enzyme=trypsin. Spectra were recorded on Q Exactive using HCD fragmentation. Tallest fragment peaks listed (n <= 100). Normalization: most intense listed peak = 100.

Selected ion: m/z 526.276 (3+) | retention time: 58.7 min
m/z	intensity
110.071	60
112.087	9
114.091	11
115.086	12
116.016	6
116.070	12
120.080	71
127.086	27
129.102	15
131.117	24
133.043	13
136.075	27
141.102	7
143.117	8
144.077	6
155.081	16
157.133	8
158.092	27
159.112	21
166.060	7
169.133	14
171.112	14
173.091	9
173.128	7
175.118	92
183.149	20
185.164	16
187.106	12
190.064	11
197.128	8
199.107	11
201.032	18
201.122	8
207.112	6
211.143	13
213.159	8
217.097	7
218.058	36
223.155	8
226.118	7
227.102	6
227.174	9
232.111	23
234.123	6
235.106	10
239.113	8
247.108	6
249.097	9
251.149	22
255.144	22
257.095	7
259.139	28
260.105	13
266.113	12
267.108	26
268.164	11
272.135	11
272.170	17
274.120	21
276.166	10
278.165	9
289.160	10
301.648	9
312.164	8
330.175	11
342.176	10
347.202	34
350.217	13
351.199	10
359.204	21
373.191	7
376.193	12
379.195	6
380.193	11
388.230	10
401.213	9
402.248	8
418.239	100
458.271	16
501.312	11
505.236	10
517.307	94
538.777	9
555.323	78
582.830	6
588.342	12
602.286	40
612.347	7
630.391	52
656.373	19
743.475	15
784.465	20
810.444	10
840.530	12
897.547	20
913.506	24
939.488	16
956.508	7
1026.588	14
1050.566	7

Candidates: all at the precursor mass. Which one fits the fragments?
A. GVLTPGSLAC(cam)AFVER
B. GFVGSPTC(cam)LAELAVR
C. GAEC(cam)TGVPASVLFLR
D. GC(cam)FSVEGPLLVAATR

D, GC(cam)FSVEGPLLVAATR.

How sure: 99%
Peak annotations: Imm-R-NH3 = 112.087; Imm-F = 120.080; Imm-C(cam) = 133.043; y1-NH3 = 158.092; y1 = 175.118; a2 = 190.064; b2 = 218.058; y2-NH3 = 259.139; int GPL = 268.164; y2 = 276.166; y3-NH3 = 330.175; y3 = 347.202; y4-NH3 = 401.213; y4 = 418.239; y5 = 517.307; y6 = 630.391; y7 = 743.475; y8 = 840.530; y9 = 897.547; y10 = 1026.588